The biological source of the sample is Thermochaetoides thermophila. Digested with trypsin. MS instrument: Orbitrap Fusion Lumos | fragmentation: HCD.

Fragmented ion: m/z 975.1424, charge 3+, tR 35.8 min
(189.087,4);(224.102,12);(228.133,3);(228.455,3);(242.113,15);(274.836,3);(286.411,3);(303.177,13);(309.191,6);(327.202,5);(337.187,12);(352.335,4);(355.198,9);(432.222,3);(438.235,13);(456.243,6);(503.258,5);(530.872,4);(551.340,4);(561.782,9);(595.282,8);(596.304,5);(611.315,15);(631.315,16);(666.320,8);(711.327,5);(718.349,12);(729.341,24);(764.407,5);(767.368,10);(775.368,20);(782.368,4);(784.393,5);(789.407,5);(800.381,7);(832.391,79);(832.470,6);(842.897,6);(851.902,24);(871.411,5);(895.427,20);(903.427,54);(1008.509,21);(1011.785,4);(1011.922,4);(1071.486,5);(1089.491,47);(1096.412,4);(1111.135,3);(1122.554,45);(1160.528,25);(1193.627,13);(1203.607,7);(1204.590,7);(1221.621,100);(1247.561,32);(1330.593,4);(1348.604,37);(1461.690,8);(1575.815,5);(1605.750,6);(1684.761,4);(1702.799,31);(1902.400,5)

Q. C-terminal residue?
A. Arginine, symbol R.

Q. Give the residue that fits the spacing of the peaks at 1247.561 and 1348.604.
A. The step is 101.043; threonine (T) has residue mass 101.048 and matches it.

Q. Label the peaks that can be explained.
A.
* 303.177 = y3 +GAR
* 432.222 = y4 +E
* 503.258 = y5 +A
* 631.315 = y7 +GA
* 718.349 = y8 +S
* 775.368 = y9 +G
* 832.391 = y10 +G
* 903.427 = y11 +A
* 1089.491 = y13 +DA
* 1160.528 = y14 +A
* 1247.561 = y15 +S
* 1348.604 = y16 +T
* 1461.690 = y17 +L
* 1605.750 = y19 +GS
* 1702.799 = y20 +P
* 851.902 = y20++
* 595.282 = b6
* 666.320 = b7 +A
* 767.368 = b8 +T
* 895.427 = b9 +Q
* 1008.509 = b10 +L
* 1122.554 = b11 +N
* 561.782 = b11++
* 1221.621 = b12 +V
* 611.315 = b12++
* 1575.815 = b16
* 1071.486 = y13-H2O
* 1330.593 = y16-H2O
* 842.897 = y20-H2O++
* 1203.607 = b12-H2O
* 1204.590 = b12-NH3
* 189.087 = a2
* 1193.627 = a12
* 224.102 = internal PGS-H2O
* 228.133 = internal LN
* 242.113 = internal PGS
* 327.202 = internal LNV
* 355.198 = internal PGSL
* 456.243 = internal PGSLT

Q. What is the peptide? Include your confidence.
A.
1. SEAGLHATQLNVPGSLTSADAAGGSGAAEGAR 0.99

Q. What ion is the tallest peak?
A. The signal at m/z 1221.621 is annotated b12: the first 12 residues (SEAGLHATQLNV), charge 1+.